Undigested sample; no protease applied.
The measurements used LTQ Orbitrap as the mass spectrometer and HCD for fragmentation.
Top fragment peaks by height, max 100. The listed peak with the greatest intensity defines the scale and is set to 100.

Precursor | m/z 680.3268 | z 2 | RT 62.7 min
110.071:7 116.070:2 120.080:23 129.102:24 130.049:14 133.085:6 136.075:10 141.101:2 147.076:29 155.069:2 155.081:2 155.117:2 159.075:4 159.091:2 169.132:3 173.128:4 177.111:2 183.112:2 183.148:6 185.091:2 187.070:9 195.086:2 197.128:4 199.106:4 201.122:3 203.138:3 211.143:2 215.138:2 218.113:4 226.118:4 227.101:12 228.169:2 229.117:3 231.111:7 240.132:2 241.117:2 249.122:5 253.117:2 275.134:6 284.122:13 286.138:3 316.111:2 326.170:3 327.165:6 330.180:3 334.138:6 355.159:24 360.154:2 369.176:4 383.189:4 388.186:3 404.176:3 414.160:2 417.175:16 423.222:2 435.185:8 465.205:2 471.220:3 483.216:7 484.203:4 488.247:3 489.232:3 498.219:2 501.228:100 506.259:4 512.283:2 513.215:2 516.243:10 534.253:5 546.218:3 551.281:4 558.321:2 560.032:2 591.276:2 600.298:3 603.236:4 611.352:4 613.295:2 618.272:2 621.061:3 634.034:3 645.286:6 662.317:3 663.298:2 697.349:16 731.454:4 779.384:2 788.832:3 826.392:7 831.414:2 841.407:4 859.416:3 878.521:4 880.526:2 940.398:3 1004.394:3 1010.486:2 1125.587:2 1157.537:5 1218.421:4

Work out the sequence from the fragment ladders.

Taking the precursor at m/z 680.3268 with its charge of 2+, we get a neutral mass of 1358.639 Da.

y ladder as read from the C-terminus, with water plus a proton (19.018) as the base:
y1 147.076: +128.058 = Q
y2 218.113: +71.037 = A
y3 275.134: +57.021 = G
y4 404.176: +129.042 = E
y5 501.228: +97.052 = P
y6 600.298: +99.070 = V
y7 697.349: +97.051 = P
y8 826.392: +129.043 = E
What is left from the last y ion to MH+: 533.25 = an open gap

Take a proton (1.007) as the start and read the b series from the N-terminus:
b? 187.070: +186.063 = a gap that could be W, or A + D, or E + G
b? 334.138: +147.068 = F
b? 435.185: +101.047 = T
b? 534.253: +99.068 = V
b? 663.298: +129.045 = E
b? 859.416: +196.118 = a gap that could be P + V

So far the sequence reads [gap 186.063]FTVEPVPEGAQ, with masses in place of the unread parts.

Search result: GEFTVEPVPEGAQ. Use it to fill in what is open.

186.063 = GE (calculated 186.064)
Calculated mass 1358.635 Da; observed 1358.639 Da.

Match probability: 99%
Fragment ions:
120.080 imm(F)
130.049 y(1)-17
147.076 y(1)
159.075 a(2)
169.132 PV-28 internal
173.128 TV-28 internal
183.112 TV-18 internal
187.070 b(2)
197.128 PV internal
199.106 EP-28 internal
201.122 TV internal
218.113 y(2)
227.101 EP internal
229.117 VE internal
231.111 FT-18 internal
249.122 FT internal
275.134 y(3)
284.122 PEG internal
326.170 VEP internal
334.138 b(3)
355.159 PEGA internal
383.189 VPEG internal
404.176 y(4)
417.175 b(4)-18
423.222 EPVP internal
435.185 b(4)
483.216 y(5)-18
484.203 y(5)-17
501.228 y(5)
506.259 a(5)
516.243 b(5)-18
534.253 b(5)
551.281 PVPEGA internal
600.298 y(6)
645.286 b(6)-18
663.298 b(6)
697.349 y(7)
826.392 y(8)
841.407 b(8)-18
859.416 b(8)